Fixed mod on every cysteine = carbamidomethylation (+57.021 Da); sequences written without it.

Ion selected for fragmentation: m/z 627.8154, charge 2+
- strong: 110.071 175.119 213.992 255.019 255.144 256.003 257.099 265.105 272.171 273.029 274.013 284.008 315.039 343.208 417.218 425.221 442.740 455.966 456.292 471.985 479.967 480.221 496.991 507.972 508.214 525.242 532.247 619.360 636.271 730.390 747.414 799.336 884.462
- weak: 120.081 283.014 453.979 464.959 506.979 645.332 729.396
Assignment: [Gln->pyro-Glu]-QTSAHQYLAPR
Est. probability: 99%
Modified residues: cyclisation to pyroglutamate on the N-terminus; Chemical formula: C55H83N17O17; Calculated mass: 1253.6153 Da; Mass error: +0.8 ppm; Intensity explained: 48%; From protein: NAD(P)H pyrophosphatase NUDT13, mitochondrial (NUDT13, Q86X67); Organism: Homo sapiens; Neutral mass: 1253.616 Da
Explained peaks: 175.119 is y1, 272.171 is y2, 343.208 is y3, 456.292 is y4, 619.360 is y5, 747.414 is y6, 442.740 is y7²⁺, 508.214 is b5, 636.271 is b6, 799.336 is b7, 255.144 is y2-NH3, 730.390 is y6-NH3, 532.247 is b10-NH3²⁺, 480.221 is a5, 110.071 is immonium H

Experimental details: The analysed material came from Homo sapiens. MS/MS fragmentation: HCD.